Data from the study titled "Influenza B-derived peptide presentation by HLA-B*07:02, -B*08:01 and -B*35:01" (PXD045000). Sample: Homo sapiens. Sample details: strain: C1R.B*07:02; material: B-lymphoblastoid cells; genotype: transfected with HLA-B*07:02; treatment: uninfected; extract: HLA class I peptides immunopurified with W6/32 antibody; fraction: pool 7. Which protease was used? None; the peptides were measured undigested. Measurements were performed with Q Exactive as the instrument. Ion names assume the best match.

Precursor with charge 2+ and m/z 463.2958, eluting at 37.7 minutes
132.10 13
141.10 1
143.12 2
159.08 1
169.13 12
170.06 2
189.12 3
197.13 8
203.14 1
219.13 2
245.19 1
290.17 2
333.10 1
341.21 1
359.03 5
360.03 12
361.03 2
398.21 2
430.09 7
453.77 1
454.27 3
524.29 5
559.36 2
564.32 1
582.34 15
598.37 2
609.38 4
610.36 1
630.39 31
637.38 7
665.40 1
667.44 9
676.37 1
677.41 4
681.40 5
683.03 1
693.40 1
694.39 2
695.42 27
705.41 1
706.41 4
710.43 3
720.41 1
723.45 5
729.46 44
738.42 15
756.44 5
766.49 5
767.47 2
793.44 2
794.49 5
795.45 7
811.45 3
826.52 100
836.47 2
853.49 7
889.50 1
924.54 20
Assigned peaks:
132.10 y1
245.19 y2
559.36 y5
630.39 y6
729.46 y7
826.52 y8
197.13 b2
681.40 b7
341.21 b7(2+)
794.49 b8
169.13 a2
766.49 a8
159.08 internal AS
582.34 internal PVARAS
Proposed sequence: VPVARASIL, probability 0.99
Mods: none
Chemical formula: C42H76N12O11
Precursor mass error: +1.5 ppm
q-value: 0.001
Protein: AP-3 complex subunit beta-1 (AP3B1, O00203)
Precursor neutral mass: 924.577 Da
Order not shown by the fragments: R5-S7
Likely interfering peptide: RPNGVITGL, charge 2, m/z 463.77; its peaks: y2 189.12, y3 290.17, b5 524.29, b6 637.38, b7 738.42, b8 795.45